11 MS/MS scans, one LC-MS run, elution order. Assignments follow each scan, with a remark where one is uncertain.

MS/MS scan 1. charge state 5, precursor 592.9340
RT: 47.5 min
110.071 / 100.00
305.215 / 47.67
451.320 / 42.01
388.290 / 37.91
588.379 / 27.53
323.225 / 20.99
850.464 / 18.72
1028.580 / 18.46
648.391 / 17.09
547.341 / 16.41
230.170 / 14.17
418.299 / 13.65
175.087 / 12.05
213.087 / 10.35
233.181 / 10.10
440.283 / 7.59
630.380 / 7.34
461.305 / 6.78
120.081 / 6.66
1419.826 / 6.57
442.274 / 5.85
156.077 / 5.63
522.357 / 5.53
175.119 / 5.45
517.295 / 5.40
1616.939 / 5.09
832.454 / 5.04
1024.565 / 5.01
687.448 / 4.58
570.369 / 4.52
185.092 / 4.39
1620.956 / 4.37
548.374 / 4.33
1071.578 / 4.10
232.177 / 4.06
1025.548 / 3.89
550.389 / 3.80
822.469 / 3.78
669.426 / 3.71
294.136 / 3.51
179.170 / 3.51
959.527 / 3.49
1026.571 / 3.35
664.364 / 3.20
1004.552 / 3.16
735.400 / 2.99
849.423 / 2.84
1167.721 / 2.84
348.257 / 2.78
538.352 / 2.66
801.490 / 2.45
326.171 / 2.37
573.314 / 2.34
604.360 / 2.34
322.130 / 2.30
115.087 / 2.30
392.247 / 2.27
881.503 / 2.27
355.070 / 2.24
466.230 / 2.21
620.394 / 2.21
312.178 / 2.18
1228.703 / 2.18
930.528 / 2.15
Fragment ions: 110.071: imm(H), 185.092: internal-PD-CO, 213.087: internal-PD, 305.215: tag ion, 326.171: internal-PDL, 418.299: b1+, 451.320: y1+, 547.341: b2+, 570.369: y2-H2O+, 588.379: y2+, 620.394: a3+, 630.380: b3-H2O+, 648.391: b3+, 687.448: y3+, 801.490: y4+, 822.469: a4+, 832.454: b4-H2O+, 850.464: b4+, 930.528: y5+, 1071.578: b13-H2O++, 1419.826: b6+
Candidates, best first: {"[TMTpro]-IETW[Oxidation]HK[TMTpro]PDLGTQENVHK[TMTpro]": 0.75}

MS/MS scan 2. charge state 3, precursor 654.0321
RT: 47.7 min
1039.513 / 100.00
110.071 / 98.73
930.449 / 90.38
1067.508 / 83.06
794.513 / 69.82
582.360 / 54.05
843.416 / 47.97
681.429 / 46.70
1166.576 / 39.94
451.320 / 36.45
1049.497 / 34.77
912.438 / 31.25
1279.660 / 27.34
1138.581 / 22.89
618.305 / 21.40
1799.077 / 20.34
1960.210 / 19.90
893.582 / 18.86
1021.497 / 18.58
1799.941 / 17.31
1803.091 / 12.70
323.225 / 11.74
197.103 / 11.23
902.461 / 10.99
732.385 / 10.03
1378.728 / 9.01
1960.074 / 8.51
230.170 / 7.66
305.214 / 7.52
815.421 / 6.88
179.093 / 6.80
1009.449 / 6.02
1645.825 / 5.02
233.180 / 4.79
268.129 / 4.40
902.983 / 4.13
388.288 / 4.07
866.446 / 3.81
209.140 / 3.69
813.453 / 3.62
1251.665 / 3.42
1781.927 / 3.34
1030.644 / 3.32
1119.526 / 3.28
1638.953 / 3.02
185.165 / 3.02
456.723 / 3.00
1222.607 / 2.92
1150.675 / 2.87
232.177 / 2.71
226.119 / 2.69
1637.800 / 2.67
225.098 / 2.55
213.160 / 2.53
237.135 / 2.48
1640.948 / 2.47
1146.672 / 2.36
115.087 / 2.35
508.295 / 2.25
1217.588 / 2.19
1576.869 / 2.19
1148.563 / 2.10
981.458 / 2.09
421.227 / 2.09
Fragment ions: 110.071: imm(H), 185.165: internal-VL-CO, 197.103: internal-SH-CO, 209.140: internal-HV-CO, 213.160: internal-VL, 225.098: internal-SH, 226.119: internal-PQ, 237.135: internal-HV, 305.214: tag ion, 451.320: y1+, 582.360: y2+, 618.305: b3+, 681.429: y3+, 794.513: y4+, 815.421: a5+, 843.416: b5+, 893.582: y5+, 912.438: b6-H2O+, 930.449: b6+, 1030.644: y6+, 1039.513: a7+, 1049.497: b7-H2O+, 1067.508: b7+, 1138.581: a8+, 1148.563: b8-H2O+, 1166.576: b8+, 1251.665: a9+, 1279.660: b9+, 1378.728: b10+, 1960.074: precursor+
Candidates, best first: {"[TMTpro]-ED[Dehydrated]SPQSHVLVMK[TMTpro]": 0.35, "[TMTpro]-EDS[Dehydrated]PQSHVLVMK[TMTpro]": 0.25, "[TMTpro]-E[Dehydrated]DSPQSHVLVMK[TMTpro]": 0.25}
Positional isomers that this scan does not fully resolve.

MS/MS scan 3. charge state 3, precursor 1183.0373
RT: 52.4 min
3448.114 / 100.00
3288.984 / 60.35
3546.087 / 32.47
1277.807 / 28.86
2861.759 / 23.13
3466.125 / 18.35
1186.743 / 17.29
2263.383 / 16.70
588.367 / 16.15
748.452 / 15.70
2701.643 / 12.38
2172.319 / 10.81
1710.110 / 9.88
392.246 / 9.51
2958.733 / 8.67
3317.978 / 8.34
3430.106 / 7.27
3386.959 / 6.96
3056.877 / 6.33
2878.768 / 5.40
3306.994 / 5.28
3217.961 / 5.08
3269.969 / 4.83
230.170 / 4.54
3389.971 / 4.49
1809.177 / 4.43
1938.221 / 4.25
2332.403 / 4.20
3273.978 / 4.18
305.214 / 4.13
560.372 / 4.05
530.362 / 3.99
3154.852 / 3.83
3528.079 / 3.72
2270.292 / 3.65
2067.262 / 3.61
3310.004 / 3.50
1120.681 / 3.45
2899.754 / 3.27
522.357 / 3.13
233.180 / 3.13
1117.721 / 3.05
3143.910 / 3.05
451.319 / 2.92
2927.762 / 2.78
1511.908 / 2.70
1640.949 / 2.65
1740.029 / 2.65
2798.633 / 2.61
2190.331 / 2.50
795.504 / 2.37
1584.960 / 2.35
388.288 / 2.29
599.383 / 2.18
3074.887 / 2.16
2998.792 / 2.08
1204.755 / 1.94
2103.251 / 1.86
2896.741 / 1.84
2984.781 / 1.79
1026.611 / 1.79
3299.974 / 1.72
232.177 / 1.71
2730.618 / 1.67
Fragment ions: 305.214: tag ion, 392.246: b1+, 451.319: y1+, 522.357: y2+, 560.372: a3+, 588.367: b3+, 748.452: y4+, 1117.721: b5+, 1186.743: b6-H3PO4+, 1277.807: y6+, 1511.908: b9-H3PO4+, 1640.949: b10-H3PO4+, 1710.110: y7+, 1740.029: b11-H3PO4+, 1809.177: y8+, 1938.221: y9+, 2067.262: y10+, 2172.319: b12-H3PO4+, 2263.383: y12+, 2270.292: b12+, 2332.403: y13-H3PO4+, 2861.759: y15-H3PO4+, 2927.762: b16-H3PO4+, 2998.792: b17-H3PO4+
Candidates, best first: {"[TMTpro]-SPVPK[TMTpro]S[Phospho]PVEEVK[TMTpro]PK[TMTpro]PEAK[TMTpro]": 0.98}
Formula: C128[13C]35H274N27[15N]10O45P
Matched intensity: 36%
Order not fixed by the main ion series: P2-V3, P4-K5, P7-V8, P13-K14, P15-E16

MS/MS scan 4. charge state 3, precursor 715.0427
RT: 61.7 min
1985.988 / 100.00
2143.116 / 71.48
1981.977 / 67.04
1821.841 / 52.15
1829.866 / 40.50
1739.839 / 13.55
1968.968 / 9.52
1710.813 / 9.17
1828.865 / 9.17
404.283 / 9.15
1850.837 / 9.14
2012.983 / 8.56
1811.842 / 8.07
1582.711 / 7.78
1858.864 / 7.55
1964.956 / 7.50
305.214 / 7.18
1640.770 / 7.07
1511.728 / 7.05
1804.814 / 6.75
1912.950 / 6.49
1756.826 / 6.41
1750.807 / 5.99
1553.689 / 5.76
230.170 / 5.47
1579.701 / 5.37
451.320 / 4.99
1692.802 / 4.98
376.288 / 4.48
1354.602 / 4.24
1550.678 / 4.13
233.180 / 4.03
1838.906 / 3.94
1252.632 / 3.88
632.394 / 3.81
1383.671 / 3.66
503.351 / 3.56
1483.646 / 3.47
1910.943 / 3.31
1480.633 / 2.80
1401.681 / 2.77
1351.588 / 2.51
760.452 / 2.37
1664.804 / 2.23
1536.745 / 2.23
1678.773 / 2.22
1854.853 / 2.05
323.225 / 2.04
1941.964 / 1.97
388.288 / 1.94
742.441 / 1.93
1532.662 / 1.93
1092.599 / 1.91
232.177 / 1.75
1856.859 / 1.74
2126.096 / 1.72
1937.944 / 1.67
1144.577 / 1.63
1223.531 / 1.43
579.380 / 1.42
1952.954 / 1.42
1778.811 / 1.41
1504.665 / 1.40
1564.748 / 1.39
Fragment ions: none
Candidates, best first: no confident match

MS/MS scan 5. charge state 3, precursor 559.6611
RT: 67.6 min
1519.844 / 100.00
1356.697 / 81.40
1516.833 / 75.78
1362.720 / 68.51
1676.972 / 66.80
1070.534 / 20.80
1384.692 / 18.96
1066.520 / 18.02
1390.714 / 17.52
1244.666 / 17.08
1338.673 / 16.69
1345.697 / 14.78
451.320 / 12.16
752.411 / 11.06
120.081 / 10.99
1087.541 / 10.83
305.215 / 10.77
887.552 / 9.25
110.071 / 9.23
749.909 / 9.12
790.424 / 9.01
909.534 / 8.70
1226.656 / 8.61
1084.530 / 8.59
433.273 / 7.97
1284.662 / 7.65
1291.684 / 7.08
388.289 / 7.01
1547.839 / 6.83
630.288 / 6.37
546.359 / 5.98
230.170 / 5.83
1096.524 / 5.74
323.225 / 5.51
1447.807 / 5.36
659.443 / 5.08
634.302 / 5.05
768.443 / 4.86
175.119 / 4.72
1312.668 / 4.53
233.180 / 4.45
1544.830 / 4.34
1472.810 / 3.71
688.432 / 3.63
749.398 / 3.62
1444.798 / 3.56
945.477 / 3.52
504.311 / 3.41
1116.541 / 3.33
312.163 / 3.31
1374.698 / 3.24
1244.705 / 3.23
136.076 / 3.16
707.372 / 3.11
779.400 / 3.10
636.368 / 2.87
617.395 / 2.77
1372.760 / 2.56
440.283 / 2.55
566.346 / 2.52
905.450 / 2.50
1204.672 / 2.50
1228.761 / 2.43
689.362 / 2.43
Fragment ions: 305.215: tag ion, 433.273: b1+, 451.320: y1+, 546.359: b2+, 566.346: y2+, 659.443: b3+, 768.443: y4+, 905.450: y5+, 909.534: b5+, 1226.656: b8+, 1244.705: y8+, 1676.972: precursor+
Candidates, best first: {"[TMTpro]-QLLLDTTDK[TMTpro], carrying a sodium ion in place of a proton (+21.982 Da) at an undetermined site": 0.40}

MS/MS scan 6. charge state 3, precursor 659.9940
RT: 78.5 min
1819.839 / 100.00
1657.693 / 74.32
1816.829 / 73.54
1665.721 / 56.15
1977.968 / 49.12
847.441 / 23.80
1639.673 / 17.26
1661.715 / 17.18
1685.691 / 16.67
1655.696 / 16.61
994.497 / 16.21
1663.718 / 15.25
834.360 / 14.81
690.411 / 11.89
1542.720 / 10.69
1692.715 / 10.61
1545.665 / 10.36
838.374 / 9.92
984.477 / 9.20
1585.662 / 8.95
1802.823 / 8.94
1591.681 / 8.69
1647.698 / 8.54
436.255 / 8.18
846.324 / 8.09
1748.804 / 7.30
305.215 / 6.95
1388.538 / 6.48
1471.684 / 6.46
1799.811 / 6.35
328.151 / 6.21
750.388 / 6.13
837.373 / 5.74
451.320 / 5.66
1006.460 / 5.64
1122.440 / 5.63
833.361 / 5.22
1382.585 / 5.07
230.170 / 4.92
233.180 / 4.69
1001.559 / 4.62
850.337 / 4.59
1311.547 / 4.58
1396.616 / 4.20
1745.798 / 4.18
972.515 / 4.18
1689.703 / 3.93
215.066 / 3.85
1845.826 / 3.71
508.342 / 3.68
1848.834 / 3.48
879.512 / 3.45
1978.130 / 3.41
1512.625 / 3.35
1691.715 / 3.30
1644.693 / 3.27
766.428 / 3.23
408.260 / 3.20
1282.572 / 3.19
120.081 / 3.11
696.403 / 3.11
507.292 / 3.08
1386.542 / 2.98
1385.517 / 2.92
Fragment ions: 120.081: imm(F), 305.215: tag ion, 408.260: a1+, 436.255: b1+, 451.320: y1+, 507.292: b2+, 696.403: y3+, 984.477: b7+, 994.497: y5+, 1282.572: b9+, 1396.616: b10+, 1471.684: y10+, 1542.720: y11+, 1977.968: precursor+
Candidates, best first: {"[TMTpro]-MAGSAFDFENMK[TMTpro] + a sodium ion in place of a proton (+21.982 Da) (site open)": 0.40}

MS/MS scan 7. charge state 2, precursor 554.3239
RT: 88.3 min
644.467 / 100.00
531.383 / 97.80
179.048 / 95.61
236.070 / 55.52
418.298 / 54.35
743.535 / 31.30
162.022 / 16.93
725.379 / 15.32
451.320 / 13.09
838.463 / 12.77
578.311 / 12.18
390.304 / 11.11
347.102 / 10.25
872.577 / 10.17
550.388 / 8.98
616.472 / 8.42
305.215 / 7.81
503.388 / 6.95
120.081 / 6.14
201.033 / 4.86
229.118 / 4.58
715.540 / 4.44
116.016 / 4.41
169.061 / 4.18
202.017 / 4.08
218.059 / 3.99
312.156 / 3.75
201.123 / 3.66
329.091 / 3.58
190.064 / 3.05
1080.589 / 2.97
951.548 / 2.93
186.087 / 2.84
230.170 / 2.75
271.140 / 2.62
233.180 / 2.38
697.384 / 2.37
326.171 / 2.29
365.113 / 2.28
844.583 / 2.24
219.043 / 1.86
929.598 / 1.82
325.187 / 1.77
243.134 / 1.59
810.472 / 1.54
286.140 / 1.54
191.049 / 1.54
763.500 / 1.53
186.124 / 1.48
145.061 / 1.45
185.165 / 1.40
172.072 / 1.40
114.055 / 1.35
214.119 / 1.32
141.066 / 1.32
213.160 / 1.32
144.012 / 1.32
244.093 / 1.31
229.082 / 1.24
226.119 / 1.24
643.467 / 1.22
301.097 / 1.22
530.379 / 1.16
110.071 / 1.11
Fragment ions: 179.048: y1+, 185.165: internal-IV-CO, 201.123: internal-VE-CO, 213.160: internal-IV, 218.059: y2-H2O+, 229.118: internal-VE, 236.070: y2+, 286.140: internal-VEG, 305.215: tag ion, 347.102: y3-H2O+, 365.113: y3+, 390.304: a1+, 418.298: b1+, 503.388: a2+, 531.383: b2+, 616.472: a3+, 644.467: b3+, 715.540: a4+, 743.535: b4+, 844.583: a5+, 872.577: b5+, 929.598: b6+
Candidates, best first: {"[TMTpro]-LIIVEGC[Carbamidomethyl]": 0.99}
Formula: C43[13C]7H87N9[15N]2O14S
Matched intensity: 76%
Order not fixed by the main ion series: none

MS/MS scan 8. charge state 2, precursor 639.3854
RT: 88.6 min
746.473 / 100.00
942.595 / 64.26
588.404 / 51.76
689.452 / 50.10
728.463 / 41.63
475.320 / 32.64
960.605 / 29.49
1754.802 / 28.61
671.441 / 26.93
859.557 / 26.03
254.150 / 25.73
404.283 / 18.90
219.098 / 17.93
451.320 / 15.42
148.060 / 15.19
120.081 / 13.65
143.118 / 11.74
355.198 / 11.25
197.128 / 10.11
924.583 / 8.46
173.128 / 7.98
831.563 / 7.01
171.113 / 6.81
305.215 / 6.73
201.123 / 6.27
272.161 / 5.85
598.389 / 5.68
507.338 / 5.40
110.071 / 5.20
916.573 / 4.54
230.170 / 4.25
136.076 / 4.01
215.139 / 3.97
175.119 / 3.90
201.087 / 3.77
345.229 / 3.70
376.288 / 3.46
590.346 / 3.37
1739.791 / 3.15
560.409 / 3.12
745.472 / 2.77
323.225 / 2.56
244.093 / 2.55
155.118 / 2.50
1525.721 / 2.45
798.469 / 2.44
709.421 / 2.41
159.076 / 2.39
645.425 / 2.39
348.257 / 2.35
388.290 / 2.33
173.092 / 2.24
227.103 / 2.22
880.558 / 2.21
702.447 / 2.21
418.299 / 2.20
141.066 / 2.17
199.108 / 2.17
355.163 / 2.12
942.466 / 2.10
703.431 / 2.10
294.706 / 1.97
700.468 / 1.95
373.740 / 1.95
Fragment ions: 141.066: internal-TG-H2O, 143.118: internal-GL-CO, 148.060: y1+, 159.076: internal-TG, 171.113: internal-GL, 173.128: internal-TV-CO, 197.128: internal-LT-H2O, 201.087: y2-H2O+, 201.123: internal-TV, 215.139: internal-LT, 219.098: y2+, 254.150: internal-LTG-H2O, 272.161: internal-LTG, 305.215: tag ion, 376.288: a1+, 404.283: b1+, 475.320: b2+, 560.409: a3+, 588.404: b3+, 671.441: b4-H2O+, 689.452: b4+, 728.463: b5-H2O+, 746.473: b5+, 831.563: a6+, 859.557: b6+, 942.595: b7-H2O+, 960.605: b7+
Candidates, best first: {"[TMTpro]-VALTGLTVAE": 0.99}
Formula: C51[13C]7H101N11[15N]2O18
Matched intensity: 77%
Order not fixed by the main ion series: none

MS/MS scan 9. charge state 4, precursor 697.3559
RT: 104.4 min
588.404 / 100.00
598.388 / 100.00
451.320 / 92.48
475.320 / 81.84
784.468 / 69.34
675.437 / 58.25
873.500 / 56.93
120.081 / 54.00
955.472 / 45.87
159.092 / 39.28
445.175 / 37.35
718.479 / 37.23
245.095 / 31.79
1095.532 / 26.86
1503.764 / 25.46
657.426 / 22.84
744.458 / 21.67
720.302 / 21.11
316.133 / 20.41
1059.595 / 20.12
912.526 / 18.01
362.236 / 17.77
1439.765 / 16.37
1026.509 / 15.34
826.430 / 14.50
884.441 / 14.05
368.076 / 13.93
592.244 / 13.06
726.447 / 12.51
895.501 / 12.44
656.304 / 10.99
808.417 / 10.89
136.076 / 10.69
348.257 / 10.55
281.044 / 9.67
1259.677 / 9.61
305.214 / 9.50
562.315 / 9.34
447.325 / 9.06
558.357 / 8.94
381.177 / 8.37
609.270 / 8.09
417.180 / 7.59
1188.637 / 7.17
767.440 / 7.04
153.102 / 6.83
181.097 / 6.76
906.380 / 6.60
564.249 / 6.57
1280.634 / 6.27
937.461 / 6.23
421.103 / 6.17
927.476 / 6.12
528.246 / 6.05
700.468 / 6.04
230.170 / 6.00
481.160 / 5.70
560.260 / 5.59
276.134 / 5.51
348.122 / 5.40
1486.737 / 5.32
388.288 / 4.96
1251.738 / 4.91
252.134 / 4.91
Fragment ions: 120.081: imm(F), 159.092: imm(W), 245.095: internal-PM[Oxidation], 276.134: internal-FQ, 281.044: internal-C[Trioxidation]E, 305.214: tag ion, 316.133: internal-PM[Oxidation]A, 348.122: internal-M[Oxidation]AE, 362.236: b1+, 368.076: internal-SC[Trioxidation]E, 445.175: internal-PM[Oxidation]AE, 447.325: a2+, 451.320: y1+, 475.320: b2+, 481.160: internal-LSC[Trioxidation]E, 588.404: b3+, 592.244: internal-PM[Oxidation]AEF, 598.388: y2+, 657.426: b4-H2O+, 675.437: b4+, 720.302: internal-PM[Oxidation]AEFQ, 767.440: y3-NH3+, 784.468: y3+, 808.417: b5-H2O+, 826.430: b5+, 895.501: y4-NH3+, 912.526: y4+, 927.476: a6+, 937.461: b6-H2O+, 955.472: b6+, 1026.509: b7+, 1059.595: y5+, 1095.532: b8-H2O+, 1188.637: y6+, 1259.677: y7+, 1439.765: y9-CH4SO+, 1486.737: y9-NH3+, 1503.764: y9+
Candidates, best first: {"[TMTpro]-GILSC[Trioxidation]EASAVPM[Oxidation]AEFQWFK[TMTpro]": 0.75, "[TMTpro]-GILSC[Trioxidation]EASAVP[Oxidation]MAEFQWFK[TMTpro]": 0.15}
Positional isomers that this scan does not fully resolve.

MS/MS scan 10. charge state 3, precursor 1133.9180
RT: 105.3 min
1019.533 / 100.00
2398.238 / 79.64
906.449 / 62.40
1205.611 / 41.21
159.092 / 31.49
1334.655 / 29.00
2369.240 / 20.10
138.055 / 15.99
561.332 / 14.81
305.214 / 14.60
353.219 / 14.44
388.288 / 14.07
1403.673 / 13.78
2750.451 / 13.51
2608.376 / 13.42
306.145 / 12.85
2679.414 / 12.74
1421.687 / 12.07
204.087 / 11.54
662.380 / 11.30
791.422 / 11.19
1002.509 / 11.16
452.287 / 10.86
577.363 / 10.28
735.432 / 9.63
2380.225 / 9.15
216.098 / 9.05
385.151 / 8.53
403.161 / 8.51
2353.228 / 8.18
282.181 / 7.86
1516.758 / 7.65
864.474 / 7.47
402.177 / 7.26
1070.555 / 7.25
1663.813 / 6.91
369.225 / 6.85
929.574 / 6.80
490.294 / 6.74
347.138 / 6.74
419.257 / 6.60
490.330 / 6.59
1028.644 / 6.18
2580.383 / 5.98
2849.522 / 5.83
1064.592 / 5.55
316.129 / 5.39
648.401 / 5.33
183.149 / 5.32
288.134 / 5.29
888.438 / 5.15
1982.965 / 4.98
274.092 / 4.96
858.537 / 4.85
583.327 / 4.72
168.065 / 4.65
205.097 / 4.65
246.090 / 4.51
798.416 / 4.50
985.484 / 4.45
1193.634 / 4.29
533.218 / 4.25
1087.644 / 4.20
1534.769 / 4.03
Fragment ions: 159.092: imm(W), 205.097: y1+, 216.098: internal-NT, 246.090: internal-MN, 282.181: internal-PIA, 288.134: y2-H2O+, 305.214: tag ion, 306.145: y2+, 316.129: internal-WE, 347.138: internal-MNT, 353.219: internal-PIAA, 402.177: y3-H2O+, 403.161: y3-NH3+, 419.257: b1+, 452.287: internal-PIAAV, 490.294: b2+, 490.330: internal-GK[TMTpro], 533.218: y4-H2O+, 561.332: b3+, 577.363: internal-SGK[TMTpro], 583.327: internal-PIAAVM, 648.401: internal-ASGK[TMTpro], 662.380: b4+, 791.422: b5+, 888.438: b6-H2O+, 906.449: b6+, 985.484: y9-NH3+, 1002.509: y9+, 1019.533: b7+, 1205.611: b8+, 1334.655: b9+, 1403.673: b10-H2O+, 1421.687: b10+, 1516.758: b11-H2O+, 1534.769: b11+, 1663.813: b12+, 2380.225: b17-H2O+, 2398.238: b17+, 2580.383: a19+, 2608.376: b19+, 2679.414: b20+, 2750.451: b21+, 2849.522: b22+
Candidates, best first: {"[TMTpro]-NAATEDLWESLESASGK[TMTpro]PIAAVMNTW": 0.99}
Formula: C138[13C]14H237N33[15N]4O48S
Matched intensity: 80%
Order not fixed by the main ion series: S13-K17, P18-I19, M23-N24

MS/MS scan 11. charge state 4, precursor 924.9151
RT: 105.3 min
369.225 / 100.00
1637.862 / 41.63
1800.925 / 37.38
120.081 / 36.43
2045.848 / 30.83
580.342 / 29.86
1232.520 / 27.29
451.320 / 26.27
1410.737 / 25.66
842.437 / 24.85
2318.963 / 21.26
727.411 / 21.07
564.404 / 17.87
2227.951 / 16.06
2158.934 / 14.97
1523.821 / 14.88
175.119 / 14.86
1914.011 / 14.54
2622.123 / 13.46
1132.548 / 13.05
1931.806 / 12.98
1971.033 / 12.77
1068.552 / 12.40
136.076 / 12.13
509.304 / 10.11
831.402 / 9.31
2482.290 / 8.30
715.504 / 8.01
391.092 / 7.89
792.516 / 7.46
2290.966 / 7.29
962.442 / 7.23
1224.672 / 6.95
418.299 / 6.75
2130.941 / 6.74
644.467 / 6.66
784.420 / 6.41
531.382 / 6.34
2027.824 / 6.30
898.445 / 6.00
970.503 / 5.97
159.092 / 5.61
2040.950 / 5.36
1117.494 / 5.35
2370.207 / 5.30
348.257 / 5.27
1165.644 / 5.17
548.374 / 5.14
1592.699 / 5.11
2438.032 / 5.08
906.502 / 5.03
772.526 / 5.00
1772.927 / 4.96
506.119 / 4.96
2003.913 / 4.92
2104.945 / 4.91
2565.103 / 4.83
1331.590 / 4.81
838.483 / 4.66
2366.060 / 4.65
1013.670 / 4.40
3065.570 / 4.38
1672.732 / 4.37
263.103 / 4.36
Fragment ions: 120.081: imm(F), 175.119: y1+, 263.103: internal-FD, 369.225: y3+, 391.092: internal-DC[Carbamidomethyl]D, 506.119: internal-DC[Carbamidomethyl]DD, 509.304: b2+, 580.342: b3+, 727.411: b4+, 831.402: y7+, 842.437: b5+, 898.445: y8-CH4SO+, 962.442: y8+, 1068.552: y10-CH4SO+, 1117.494: b7+, 1132.548: y10+, 1232.520: b8+, 1331.590: b9+, 1592.699: b11+, 1931.806: b14+, 2003.913: y17+, 2027.824: b15-H2O+, 2040.950: y18-CH4SO+, 2045.848: b15+, 2104.945: y18+, 2130.941: a16+, 2158.934: b16+, 2290.966: a17+, 2318.963: b17+, 2366.060: y20+, 2565.103: b19+, 2622.123: b20+
Candidates, best first: {"[TMTpro]-GFAFDC[Carbamidomethyl]DDVNFTTDNLC[Carbamidomethyl]FVGLMSM[Oxidation]IDPPR, carrying a sodium ion in place of a proton (+21.982 Da) at an undetermined site": 0.85}

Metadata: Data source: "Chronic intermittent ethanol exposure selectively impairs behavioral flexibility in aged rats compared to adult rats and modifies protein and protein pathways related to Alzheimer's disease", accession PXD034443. Taxon: Rattus norvegicus. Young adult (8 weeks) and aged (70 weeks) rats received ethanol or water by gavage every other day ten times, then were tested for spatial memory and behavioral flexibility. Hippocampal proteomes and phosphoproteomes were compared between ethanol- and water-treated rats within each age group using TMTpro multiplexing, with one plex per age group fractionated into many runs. Sample conditions: material: hippocampus; time: aged (70 weeks old at start); tmt mix: ethanol gavage and water gavage rats; fraction: 6. Digestion was done with trypsin. Data acquired on Q Exactive HF.